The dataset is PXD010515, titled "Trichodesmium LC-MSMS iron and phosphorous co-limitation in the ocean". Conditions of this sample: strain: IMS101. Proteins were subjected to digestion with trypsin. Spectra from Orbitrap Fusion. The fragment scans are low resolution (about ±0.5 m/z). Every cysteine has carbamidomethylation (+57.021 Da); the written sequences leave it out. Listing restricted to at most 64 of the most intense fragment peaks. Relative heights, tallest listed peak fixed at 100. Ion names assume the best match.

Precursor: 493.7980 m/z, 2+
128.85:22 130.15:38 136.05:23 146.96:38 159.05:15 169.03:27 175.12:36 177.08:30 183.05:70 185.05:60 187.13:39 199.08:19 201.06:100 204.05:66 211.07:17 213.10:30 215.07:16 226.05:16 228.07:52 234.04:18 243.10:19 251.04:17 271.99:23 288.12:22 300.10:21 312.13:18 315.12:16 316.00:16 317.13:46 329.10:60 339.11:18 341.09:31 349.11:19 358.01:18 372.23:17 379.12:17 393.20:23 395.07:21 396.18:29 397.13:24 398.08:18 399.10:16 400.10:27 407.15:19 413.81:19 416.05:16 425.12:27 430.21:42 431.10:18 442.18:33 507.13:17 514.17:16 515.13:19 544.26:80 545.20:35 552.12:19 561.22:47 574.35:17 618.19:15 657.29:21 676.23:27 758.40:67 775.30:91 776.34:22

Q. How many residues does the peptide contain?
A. 9 amino acid residues.

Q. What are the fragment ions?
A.
- a2, 201.06
- y5, 544.26
- y7, 758.40
- y2, 204.05
- y6++, 329.10
- y3, 317.13
- y4, 430.21
- y1, 146.96
- y5 isotope, 545.20
- b4-H2O, 425.12
- y3-NH3, 300.10
- y6, 657.29
- b3-H2O, 312.13
- b2-H2O, 211.07

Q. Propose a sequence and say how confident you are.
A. EVTLNILGK
Match confidence: 0.99

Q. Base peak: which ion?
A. The signal at m/z 201.06 is annotated a2: the first 2 residues (EV), charge 1+, minus CO.

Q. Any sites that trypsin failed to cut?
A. No, none.